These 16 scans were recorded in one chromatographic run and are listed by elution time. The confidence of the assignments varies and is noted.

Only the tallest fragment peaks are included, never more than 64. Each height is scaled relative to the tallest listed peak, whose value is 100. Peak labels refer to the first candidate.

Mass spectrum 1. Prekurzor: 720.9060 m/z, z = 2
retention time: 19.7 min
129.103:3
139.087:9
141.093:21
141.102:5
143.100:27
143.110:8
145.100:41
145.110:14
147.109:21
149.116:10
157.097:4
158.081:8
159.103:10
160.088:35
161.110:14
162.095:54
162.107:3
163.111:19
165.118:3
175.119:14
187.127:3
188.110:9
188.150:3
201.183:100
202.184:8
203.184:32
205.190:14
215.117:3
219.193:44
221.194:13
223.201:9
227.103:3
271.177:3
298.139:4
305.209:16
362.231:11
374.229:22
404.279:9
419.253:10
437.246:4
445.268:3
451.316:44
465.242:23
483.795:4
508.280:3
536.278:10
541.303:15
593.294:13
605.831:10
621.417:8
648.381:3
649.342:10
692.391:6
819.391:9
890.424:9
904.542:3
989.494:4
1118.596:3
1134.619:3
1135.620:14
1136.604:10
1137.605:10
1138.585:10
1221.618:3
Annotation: 451.316 y1, 621.417 y3, 904.542 y6, 465.242 b1, 536.278 b2, 593.294 b3, 819.391 b5, 890.424 b6, 989.494 b7, 437.246 a1, 508.280 a2, 305.209 tag ion
Suggested sequence: (+304.21)-C(+57.02)AGPEAVK(+304.21) via the M+1 peak
How sure: 75%
Alternatives: -

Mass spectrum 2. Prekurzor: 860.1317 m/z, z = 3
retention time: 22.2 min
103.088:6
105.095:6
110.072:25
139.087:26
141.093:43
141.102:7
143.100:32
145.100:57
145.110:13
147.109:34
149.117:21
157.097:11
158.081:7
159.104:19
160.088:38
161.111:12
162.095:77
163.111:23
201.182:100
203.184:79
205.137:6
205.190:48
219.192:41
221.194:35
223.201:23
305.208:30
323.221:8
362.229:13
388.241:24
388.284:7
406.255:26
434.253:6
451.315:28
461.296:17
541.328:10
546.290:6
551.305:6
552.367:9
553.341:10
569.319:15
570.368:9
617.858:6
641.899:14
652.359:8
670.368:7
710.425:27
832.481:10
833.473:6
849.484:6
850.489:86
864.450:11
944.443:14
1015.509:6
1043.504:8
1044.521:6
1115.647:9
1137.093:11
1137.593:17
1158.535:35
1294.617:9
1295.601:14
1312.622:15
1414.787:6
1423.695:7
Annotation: 451.315 y1, 552.367 y2, 850.489 y5, 641.899 y6^2+, 710.425 y7^2+, 406.255 b1, 569.319 b2, 670.368 b3, 944.443 b5, 1043.504 b6, 1158.535 b7, 1295.601 b8, 864.450 b9^2+, 832.481 y5-H2O, 833.473 y5-NH3, 551.305 b2-H2O, 652.359 b3-H2O, 541.328 a2, 1015.509 a6, 110.072 imm. H
Suggested sequence: (+304.21)-TYTC(+57.02)NVDHK(+304.21)PSNTK(+304.21) via the M+1 peak
How sure: 99%
Alternatives: -
Calculated mass: 2576.3785 Da | Cleavages seen: 10 of 13 | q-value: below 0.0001 | Order not fixed by the main ion series: C4-N5, P10-N12

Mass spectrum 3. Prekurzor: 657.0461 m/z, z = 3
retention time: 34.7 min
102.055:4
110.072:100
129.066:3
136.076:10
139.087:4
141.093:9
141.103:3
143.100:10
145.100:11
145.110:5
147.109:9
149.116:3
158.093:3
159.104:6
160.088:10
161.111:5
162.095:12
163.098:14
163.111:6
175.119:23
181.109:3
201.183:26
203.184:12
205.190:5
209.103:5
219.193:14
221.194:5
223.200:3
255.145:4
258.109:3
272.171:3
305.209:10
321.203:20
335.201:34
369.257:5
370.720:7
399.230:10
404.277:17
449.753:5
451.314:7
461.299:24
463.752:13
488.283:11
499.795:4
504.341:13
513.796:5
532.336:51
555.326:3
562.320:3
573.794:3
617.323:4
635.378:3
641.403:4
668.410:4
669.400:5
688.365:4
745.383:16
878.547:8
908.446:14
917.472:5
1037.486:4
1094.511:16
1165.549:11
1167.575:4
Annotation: 175.119 y1, 272.171 y2, 369.257 b1^2+, 513.796 b3^2+, 562.320 b4^2+, 158.093 y1-NH3, 255.145 y2-NH3, 555.326 y5-CH4SO, 668.410 y6-CH4SO, 878.547 y8-CH4SO, 635.378 precursor-CH4SO^3+, 102.055 imm. E
Suggested sequence: (+304.21)-K(+304.21)C(+57.02)EPIIM(+15.99)TVPR via the M+1 peak
How sure: 55%
Alternatives: -

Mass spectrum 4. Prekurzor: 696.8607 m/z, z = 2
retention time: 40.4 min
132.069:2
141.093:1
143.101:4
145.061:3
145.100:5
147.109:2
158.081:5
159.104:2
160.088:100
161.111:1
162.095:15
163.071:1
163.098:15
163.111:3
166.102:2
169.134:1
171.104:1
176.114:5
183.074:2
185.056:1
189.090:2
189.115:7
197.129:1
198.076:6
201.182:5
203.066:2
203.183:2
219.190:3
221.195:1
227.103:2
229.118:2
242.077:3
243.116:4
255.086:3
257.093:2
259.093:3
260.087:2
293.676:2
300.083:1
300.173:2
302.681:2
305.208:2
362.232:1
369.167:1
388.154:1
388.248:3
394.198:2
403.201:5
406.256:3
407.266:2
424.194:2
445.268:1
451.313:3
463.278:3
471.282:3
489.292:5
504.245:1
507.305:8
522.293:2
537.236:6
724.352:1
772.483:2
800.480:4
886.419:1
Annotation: 163.071 y2, 886.419 y9, 406.256 b1, 507.305 b2, 800.480 b5, 145.061 y2-H2O, 260.087 y3-H2O, 489.292 b2-H2O, 772.483 a5
Suggested sequence: (+304.21)-TTPPVLDSDGS
How sure: 55%
Alternatives: -

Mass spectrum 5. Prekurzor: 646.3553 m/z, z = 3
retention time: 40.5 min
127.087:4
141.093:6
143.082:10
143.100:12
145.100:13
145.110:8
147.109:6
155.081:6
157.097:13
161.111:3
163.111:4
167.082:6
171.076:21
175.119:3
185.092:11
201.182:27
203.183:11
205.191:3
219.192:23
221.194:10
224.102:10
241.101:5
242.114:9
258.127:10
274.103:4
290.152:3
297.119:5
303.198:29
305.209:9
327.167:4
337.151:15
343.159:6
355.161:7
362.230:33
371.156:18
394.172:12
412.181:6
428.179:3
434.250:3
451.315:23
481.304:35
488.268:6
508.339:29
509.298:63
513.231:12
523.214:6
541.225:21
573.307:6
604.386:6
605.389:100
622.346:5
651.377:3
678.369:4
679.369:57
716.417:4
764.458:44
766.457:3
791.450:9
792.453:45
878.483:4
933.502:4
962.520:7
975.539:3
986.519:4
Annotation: 451.315 y1, 508.339 y2, 605.389 y3, 303.198 y3^2+, 791.450 y5, 878.483 y6, 975.539 y7, 488.268 y7^2+, 573.307 y9^2+, 362.230 b1, 509.298 b2, 622.346 b3, 679.369 b4, 792.453 b5, 962.520 b7, 716.417 y4-H2O, 481.304 a2, 651.377 a4, 764.458 a5, 127.087 int. GP-CO, 143.082 int. P(+15.99)G-CO, 155.081 int. GP, 157.097 int. PS-CO, 167.082 int. PS-H2O, 171.076 int. P(+15.99)G, 185.092 int. PS, 224.102 int. GPS-H2O, 242.114 int. GPS, 274.103 int. SGE, 355.161 int. P(+15.99)GPS, 371.156 int. PSGE, 412.181 int. P(+15.99)GPSG, 541.225 int. P(+15.99)GPSGE, 305.209 tag ion
Suggested sequence: (+304.21)-GFP(+15.99)GLP(+15.99)GPSGEPGK(+304.21)
How sure: 75%
Alternatives: -

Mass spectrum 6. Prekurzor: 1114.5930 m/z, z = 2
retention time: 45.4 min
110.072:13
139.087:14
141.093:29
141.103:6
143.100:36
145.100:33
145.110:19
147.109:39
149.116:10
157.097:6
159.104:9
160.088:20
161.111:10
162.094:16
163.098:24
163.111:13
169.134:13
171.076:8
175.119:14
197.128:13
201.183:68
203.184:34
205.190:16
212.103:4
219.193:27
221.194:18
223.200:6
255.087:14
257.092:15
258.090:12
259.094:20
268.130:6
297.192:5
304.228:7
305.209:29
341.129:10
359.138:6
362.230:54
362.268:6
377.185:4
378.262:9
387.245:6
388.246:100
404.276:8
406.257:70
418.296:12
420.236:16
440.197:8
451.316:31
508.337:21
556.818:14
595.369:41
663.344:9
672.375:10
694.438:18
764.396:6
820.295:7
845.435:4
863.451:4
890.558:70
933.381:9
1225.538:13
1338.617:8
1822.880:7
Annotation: 451.316 y1, 508.337 y2, 595.369 y3, 694.438 y4, 890.558 y6, 406.257 b1, 663.344 b3, 764.396 b4, 863.451 b5, 1225.538 b8, 1338.617 b9, 845.435 b5-H2O, 378.262 a1, 341.129 int. PC(+57.02)T-H2O, 359.138 int. PC(+57.02)T, 305.209 tag ion
Suggested sequence: (+304.21)-TPC(+57.02)TVSC(+57.02)N(+0.98)IPVVSGK(+304.21)
How sure: 95%
Alternatives: -
Calculated mass: 2227.1802 Da | Cleavages seen: 10 of 14 | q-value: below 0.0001 | Order not fixed by the main ion series: P2-C3, S6-N8, P10-V11

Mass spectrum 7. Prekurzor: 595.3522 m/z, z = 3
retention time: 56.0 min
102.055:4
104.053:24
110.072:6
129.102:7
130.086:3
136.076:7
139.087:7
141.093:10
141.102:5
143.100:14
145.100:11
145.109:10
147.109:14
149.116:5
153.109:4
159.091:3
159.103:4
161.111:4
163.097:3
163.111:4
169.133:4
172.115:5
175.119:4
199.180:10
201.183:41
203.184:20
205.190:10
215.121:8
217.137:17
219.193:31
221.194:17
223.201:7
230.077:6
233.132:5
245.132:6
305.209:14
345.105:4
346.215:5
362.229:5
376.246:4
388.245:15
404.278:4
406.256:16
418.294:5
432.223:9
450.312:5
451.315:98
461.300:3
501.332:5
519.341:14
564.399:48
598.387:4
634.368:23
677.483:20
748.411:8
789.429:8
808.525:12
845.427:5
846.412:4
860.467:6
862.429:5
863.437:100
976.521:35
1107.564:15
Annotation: 451.315 y1, 564.399 y2, 677.483 y3, 808.525 y4, 406.256 b1, 519.341 b2, 634.368 b3, 748.411 b4, 863.437 b5, 976.521 b6, 1107.564 b7, 501.332 b2-H2O, 845.427 b5-H2O, 846.412 b5-NH3, 217.137 int. IM-CO, 230.077 int. N(+0.98)N, 245.132 int. IM, 345.105 int. N(+0.98)ND, 104.053 imm. M, 305.209 tag ion
Suggested sequence: (+304.21)-TLN(+0.98)NDIMLIK(+304.21)
How sure: 98%
Alternatives: -
Calculated mass: 1783.0375 Da | Cleavages seen: 9 of 9 | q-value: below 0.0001 | Order not fixed by the main ion series: none

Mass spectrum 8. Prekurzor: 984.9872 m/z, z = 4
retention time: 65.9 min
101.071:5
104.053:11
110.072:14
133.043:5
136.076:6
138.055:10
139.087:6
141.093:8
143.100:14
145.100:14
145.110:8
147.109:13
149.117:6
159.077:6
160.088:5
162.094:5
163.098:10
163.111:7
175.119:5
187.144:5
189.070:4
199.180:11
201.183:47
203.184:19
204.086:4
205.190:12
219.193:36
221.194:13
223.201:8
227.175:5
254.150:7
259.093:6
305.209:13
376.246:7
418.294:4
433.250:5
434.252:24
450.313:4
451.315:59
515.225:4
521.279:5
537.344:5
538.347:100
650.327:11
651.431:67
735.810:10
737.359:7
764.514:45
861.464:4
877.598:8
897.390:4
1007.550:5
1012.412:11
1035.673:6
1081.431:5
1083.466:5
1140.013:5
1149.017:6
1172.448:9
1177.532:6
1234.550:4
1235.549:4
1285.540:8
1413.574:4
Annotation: 451.315 y1, 538.347 y2, 651.431 y3, 764.514 y4, 877.598 y5, 1035.673 y7, 434.252 b1, 521.279 b2, 650.327 b3, 737.359 b4, 897.390 b5, 1012.412 b6, 1172.448 b7, 1285.540 b8, 1413.574 b9, 1149.017 b17^2+, 1177.532 b18^2+, 1234.550 b20^2+, 1083.466 b16-H2O^2+, 1140.013 b17-H2O^2+, 159.077 int. GT, 189.070 int. GM, 199.180 int. LL-CO, 227.175 int. LL, 101.071 imm. Q, 104.053 imm. M, 110.072 imm. H, 133.043 imm. C(cam), 305.209 tag ion
Suggested sequence: (+304.21)-ESESC(+57.02)DC(+57.02)LQGFQLTHSLGGGTGSGMGTLLISK(+304.21) via the M+1 peak
How sure: 99%
Alternatives: -
Calculated mass: 3934.9324 Da | Cleavages seen: 18 of 31 | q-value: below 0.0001 | Order not fixed by the main ion series: G10-L17, T21-M25, G26-T27

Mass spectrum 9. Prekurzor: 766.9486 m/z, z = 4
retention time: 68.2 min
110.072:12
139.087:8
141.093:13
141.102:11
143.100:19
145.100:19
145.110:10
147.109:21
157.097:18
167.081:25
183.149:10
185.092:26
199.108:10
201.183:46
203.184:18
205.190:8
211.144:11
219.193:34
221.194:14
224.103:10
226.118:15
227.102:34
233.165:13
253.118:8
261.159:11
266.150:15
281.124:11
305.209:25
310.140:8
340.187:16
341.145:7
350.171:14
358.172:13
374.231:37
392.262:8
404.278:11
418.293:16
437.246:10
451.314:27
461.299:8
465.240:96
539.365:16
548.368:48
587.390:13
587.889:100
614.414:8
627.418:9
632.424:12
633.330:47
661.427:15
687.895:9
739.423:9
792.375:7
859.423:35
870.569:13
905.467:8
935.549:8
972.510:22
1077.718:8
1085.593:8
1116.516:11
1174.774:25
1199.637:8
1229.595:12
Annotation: 451.314 y1, 548.368 y2, 1077.718 y4, 539.365 y4^2+, 1174.774 y5, 587.889 y5^2+, 392.262 y5^3+, 661.427 y6^2+, 465.240 b1, 633.330 b3, 859.423 b5, 972.510 b6, 1085.593 b7, 1199.637 b9, 437.246 a1, 266.150 int. PAP, 340.187 int. PEL, 305.209 tag ion
Suggested sequence: (+304.21)-C(+57.02)PAPELLGGPSVFLFPPK(+304.21)PK(+304.21) via the M+1 peak
How sure: 99%
Alternatives: -
Calculated mass: 3062.7759 Da | Cleavages seen: 11 of 19 | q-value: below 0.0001 | Order not fixed by the main ion series: P2-A3, P4-E5, P10-L14, P17-K18

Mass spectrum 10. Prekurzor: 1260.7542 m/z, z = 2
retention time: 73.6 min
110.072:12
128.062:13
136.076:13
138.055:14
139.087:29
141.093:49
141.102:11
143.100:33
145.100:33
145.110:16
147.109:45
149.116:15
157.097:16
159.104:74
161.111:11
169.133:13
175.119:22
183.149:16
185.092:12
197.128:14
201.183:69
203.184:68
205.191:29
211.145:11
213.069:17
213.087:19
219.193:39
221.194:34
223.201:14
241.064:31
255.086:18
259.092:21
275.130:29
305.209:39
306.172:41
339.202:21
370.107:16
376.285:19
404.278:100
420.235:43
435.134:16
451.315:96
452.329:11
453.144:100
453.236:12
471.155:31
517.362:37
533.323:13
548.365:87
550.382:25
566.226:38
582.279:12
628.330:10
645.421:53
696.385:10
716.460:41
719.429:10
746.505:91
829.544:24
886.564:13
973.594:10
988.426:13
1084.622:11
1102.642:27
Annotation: 451.315 y1, 550.382 y2, 746.505 y4, 404.278 b1, 517.362 b2, 645.421 b3, 716.460 b4, 829.544 b5, 886.564 b6, 973.594 b7, 1102.642 b8, 1084.622 b8-H2O, 376.285 a1, 339.202 int. PIQ, 136.076 imm. Y, 305.209 tag ion
Suggested sequence: (+304.21)-VLQALGSEPIQYAVPVVK(+304.21) via the M+1 peak
How sure: 99%
Alternatives: -
Calculated mass: 2518.4984 Da | Cleavages seen: 11 of 17 | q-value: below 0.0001 | Order not fixed by the main ion series: P9-V14, P15-V16

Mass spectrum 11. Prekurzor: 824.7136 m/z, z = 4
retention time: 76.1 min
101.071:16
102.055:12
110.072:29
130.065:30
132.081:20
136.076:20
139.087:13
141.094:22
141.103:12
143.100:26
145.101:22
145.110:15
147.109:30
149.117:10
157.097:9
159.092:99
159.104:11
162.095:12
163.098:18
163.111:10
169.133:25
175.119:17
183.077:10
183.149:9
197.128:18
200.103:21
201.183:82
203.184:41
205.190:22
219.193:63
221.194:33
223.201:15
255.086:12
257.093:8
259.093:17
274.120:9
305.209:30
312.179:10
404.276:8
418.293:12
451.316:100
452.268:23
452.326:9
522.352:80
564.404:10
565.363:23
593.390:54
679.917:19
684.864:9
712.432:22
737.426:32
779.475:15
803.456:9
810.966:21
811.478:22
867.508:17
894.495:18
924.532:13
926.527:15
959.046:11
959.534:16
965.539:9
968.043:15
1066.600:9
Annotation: 451.316 y1, 522.352 y2, 593.390 y3, 779.475 y4, 894.495 y5, 965.539 y6, 565.363 b2, 712.432 b3, 926.527 b5, 679.917 b6^2+, 737.426 b7^2+, 810.966 b8^2+, 867.508 b9^2+, 924.532 b10^2+, 968.043 b11^2+, 959.046 b11-H2O^2+, 959.534 b11-NH3^2+, 101.071 imm. Q, 159.092 imm. W
Suggested sequence: (+304.21)-FLFVDK(+304.21)N(+0.98)FINSPVAQADWAAK(+304.21) via the M+1 peak
How sure: 90%
Alternatives: -
Calculated mass: 3293.8217 Da | Cleavages seen: 15 of 20 | Order not fixed by the main ion series: F1-L2, V4-D5, P12-Q15

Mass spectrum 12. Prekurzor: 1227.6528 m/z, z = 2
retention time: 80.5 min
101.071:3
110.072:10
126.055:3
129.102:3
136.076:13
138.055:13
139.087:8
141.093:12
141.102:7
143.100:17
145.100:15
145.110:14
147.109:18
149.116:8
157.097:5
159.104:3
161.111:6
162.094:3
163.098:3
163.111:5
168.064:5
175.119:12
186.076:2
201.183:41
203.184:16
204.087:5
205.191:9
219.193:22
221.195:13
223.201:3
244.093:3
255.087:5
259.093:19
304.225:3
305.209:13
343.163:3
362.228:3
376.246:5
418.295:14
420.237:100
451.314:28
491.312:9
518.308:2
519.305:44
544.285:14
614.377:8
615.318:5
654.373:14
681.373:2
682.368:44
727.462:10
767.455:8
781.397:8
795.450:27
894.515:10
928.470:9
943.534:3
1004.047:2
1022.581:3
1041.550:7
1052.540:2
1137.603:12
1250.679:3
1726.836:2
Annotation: 451.314 y1, 614.377 y2, 727.462 y3, 943.534 y5, 420.237 b1, 519.305 b2, 682.368 b3, 795.450 b4, 894.515 b5, 1022.581 b6, 1137.603 b7, 1250.679 b8, 1726.836 b12, 491.312 a2, 654.373 a3, 767.455 a4, 244.093 int. QD, 101.071 imm. Q, 136.076 imm. Y, 305.209 tag ion
Suggested sequence: (+304.21)-DVYIVQDLMETDLYK(+304.21) via the M+1 peak
How sure: 99%
Alternatives: -
Calculated mass: 2452.3021 Da | Cleavages seen: 12 of 14 | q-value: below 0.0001 | Order not fixed by the main ion series: M9-E10, T11-D12

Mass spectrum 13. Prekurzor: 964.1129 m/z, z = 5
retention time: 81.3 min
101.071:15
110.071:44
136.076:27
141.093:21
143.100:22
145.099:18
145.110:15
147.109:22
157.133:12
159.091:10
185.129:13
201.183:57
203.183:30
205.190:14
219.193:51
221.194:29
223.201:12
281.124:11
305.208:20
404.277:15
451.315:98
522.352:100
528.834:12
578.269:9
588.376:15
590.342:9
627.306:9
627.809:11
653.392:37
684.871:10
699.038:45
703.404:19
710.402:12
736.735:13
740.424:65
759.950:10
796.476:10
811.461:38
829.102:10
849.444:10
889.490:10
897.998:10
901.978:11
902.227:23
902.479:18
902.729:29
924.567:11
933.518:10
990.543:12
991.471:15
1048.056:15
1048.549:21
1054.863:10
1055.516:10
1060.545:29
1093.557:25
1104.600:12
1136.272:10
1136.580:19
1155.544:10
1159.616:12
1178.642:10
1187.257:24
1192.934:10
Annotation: 451.315 y1, 522.352 y2, 653.392 y3, 740.424 y4, 811.461 y5, 528.834 b4^2+, 703.404 b7^2+, 759.950 b8^2+, 897.998 b10^2+, 933.518 b11^2+, 990.543 b12^2+, 1048.056 b13^2+, 699.038 b13^3+, 1104.600 b14^2+, 736.735 b14^3+, 1060.545 b22^3+, 1093.557 b23^3+, 1136.580 b24^3+, 889.490 b10-NH3^2+, 157.133 int. LA-CO, 185.129 int. LA, 101.071 imm. Q, 110.071 imm. H, 136.076 imm. Y, 1048.549 b13^2+ iso1
Suggested sequence: (+304.21)-YGVK(+304.21)PHDIFEANDLFENTNHTQVQ(+0.98)STLLALASMAK(+304.21)
How sure: 35%
Alternatives: (+304.21)-YGVK(+304.21)PHDIFEANDLFENTNHTQ(+0.98)VQSTLLALASMAK(+304.21) (35%); (+304.21)-YGVK(+304.21)PHDIFEANDLFENTNHTQVQSTLLALASMAK(+304.21) via the M+1 peak (15%); (+304.21)-YGVK(+304.21)PHDIFEANDLFENTN(+0.98)HTQVQSTLLALASMAK(+304.21) (5%)

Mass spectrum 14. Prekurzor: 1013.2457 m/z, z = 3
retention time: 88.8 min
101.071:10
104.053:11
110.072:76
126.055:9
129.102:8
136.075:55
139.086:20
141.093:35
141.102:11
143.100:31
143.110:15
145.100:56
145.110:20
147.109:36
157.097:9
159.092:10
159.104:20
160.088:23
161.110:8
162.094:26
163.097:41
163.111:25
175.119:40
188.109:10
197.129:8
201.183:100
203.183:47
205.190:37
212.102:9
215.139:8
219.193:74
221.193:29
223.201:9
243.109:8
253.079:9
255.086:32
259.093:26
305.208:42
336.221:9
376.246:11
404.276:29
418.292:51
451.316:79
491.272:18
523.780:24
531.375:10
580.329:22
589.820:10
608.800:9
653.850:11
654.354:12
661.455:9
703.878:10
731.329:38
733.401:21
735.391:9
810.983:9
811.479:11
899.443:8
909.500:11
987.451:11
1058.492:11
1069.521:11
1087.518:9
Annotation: none made
Suggested sequence: no confident match

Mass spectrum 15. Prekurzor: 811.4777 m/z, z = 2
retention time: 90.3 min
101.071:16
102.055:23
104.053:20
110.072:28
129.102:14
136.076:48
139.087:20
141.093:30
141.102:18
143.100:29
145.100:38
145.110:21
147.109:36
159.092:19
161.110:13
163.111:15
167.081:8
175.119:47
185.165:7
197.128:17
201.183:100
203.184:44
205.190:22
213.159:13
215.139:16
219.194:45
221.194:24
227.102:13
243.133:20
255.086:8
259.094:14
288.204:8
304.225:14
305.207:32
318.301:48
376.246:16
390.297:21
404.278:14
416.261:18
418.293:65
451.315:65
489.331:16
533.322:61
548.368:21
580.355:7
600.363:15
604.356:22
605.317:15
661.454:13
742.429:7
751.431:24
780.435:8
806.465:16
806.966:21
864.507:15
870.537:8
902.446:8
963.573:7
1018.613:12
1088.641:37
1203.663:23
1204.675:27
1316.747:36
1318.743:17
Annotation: 175.119 y1, 288.204 y2, 416.261 y3, 870.537 y7, 1088.641 y9, 1203.663 y10, 418.293 b1, 533.322 b2, 604.356 b3, 751.431 b4, 864.507 b5, 963.573 b6, 1316.747 b9-NH3, 390.297 a1, 101.071 imm. Q, 102.055 imm. E, 1204.675 y10 iso1
Suggested sequence: (+304.21)-LDAFLVLEQLR via the M+1 peak
How sure: 90%
Alternatives: -
Calculated mass: 1619.9553 Da | Cleavages seen: 9 of 10 | Order not fixed by the main ion series: L7-E8

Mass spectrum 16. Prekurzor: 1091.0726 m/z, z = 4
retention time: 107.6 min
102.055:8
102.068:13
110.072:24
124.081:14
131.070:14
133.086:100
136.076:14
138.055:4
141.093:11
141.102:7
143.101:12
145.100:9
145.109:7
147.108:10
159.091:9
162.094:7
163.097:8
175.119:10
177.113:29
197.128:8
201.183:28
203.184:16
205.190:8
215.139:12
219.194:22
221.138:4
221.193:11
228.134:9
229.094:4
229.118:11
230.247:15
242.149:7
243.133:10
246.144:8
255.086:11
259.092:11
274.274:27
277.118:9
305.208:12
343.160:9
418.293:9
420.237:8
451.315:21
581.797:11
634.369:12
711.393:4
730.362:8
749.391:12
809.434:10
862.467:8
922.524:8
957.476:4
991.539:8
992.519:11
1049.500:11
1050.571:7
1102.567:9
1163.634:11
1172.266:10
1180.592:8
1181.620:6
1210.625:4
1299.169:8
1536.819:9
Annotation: 246.144 y2, 634.369 b3, 749.391 b4, 862.467 b5, 991.539 b6, 1299.169 b18^2+, 992.519 b21^3+, 228.134 y2-H2O, 229.118 y2-NH3, 343.160 y3-NH3, 1102.567 b7-H2O, 102.055 imm. E, 110.072 imm. H
Suggested sequence: (+304.21)-TIDDLEETLASAK(+304.21)EEN(+0.98)VEIHQTLDQTLLELNNL
How sure: 25%
Alternatives: (+304.21)-TIDDLEETLASAK(+304.21)EENVEIHQTLDQTLLELNNL via the M+1 peak (15%)

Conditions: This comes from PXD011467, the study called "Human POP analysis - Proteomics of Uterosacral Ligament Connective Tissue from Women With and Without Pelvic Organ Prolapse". The sample originates from Homo sapiens. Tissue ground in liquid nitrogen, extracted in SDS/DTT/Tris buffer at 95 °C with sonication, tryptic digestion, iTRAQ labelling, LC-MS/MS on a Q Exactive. Recorded for this sample: material: uterosacral ligament connective tissue. Digestion was done with trypsin. The spectra were recorded on Q Exactive.